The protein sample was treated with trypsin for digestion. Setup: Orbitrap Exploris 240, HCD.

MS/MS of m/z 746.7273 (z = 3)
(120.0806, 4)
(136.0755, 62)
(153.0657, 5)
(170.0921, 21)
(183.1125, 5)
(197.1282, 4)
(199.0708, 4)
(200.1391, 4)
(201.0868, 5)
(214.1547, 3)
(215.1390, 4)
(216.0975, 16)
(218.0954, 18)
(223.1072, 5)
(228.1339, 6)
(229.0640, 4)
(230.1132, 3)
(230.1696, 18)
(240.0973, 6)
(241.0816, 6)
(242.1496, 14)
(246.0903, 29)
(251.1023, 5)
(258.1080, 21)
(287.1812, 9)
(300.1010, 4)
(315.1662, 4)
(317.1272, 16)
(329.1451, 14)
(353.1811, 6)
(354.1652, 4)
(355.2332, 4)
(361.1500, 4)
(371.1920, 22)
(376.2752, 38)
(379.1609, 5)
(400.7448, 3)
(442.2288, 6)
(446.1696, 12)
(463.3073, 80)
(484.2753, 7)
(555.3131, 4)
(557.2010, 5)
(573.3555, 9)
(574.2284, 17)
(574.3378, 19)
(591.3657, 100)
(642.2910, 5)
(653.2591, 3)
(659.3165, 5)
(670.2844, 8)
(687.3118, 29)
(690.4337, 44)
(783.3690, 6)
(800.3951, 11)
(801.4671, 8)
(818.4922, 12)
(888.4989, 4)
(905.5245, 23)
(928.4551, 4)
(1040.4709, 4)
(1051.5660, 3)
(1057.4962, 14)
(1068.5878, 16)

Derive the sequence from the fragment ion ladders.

The precursor ion at m/z 746.7273 carries charge 3+, so its neutral mass is 2237.160 Da.

y series | from C-terminus | start H2O + H+ (19.018):
y1 376.2752: +357.2574 = K(+229.16)
y2 463.3073: +87.0321 = S
y3 591.3657: +128.0584 = Q
y4 690.4337: +99.0680 = V
y5 818.4922: +128.0585 = Q
y6 905.5245: +87.0323 = S
y7 1068.5878: +163.0633 = Y
The gap from the last y ion to the whole peptide (MH+) is 1169.58, which corresponds to a gap (residues unknown)

With a proton (1.007) as the starting point, the b ladder from the N-terminus reads:
b2 246.0903: +245.0830 = perhaps M + N (order unknown)
b3 317.1272: +71.0369 = A
b4 446.1696: +129.0424 = E
b5 574.2284: +128.0588 = Q
b6 687.3118: +113.0834 = L/I
b7 800.3951: +113.0833 = L/I
b8 928.4551: +128.0600 = Q
b9 1057.4962: +129.0411 = E

Between the cleavages of b 1057.4962 and y 1068.5878, by the precursor mass: 113.09 = L/I

Result: <245.0830>AEQLLQELYSQVQSK(+229.16), incomplete where a mass is shown. Any L could be I.

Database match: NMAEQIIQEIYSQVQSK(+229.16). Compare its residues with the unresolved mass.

245.0830 Da is NM, whose residues add up to 245.083.
Its calculated mass is 2237.156 Da, and the precursor gives 2237.160.

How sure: firm
Fragment matches: [(136.0755, "imm(Y)"), (200.1391, "int. QV-CO"), (201.0868, "int. AE"), (214.1547, "int. QI-CO"), (216.0975, "int. SQ"), (218.0954, "a2"), (223.1072, "int. YS-CO"), (228.1339, "int. QV"), (229.0640, "b2-NH3"), (230.1132, "int. EQ-CO"), (230.1696, "intact tag"), (240.0973, "int. EQ-H2O"), (242.1496, "int. QI"), (246.0903, "b2"), (251.1023, "int. YS"), (258.1080, "int. EQ"), (287.1812, "y3-H2O²⁺"), (300.1010, "b3-NH3"), (315.1662, "int. SQV"), (317.1272, "b3"), (329.1451, "int. AEQ"), (353.1811, "int. EQI-H2O"), (355.2332, "int. QII"), (361.1500, "int. YSQ-H2O"), (371.1920, "int. EQI"), (376.2752, "y1"), (379.1609, "int. YSQ"), (400.7448, "y5-H2O²⁺"), (442.2288, "int. AEQI"), (446.1696, "b4"), (463.3073, "y2"), (484.2753, "int. EQII"), (557.2010, "b5-NH3"), (573.3555, "y3-H2O"), (574.2284, "b5"), (574.3378, "y3-NH3"), (591.3657, "y3"), (659.3165, "a6"), (670.2844, "b6-NH3"), (687.3118, "b6"), (690.4337, "y4"), (783.3690, "b7-NH3"), (800.3951, "b7"), (801.4671, "y5-NH3"), (818.4922, "y5"), (888.4989, "y6-NH3"), (905.5245, "y6"), (928.4551, "b8"), (1040.4709, "b9-NH3"), (1051.5660, "y7-NH3"), (1057.4962, "b9"), (1068.5878, "y7")]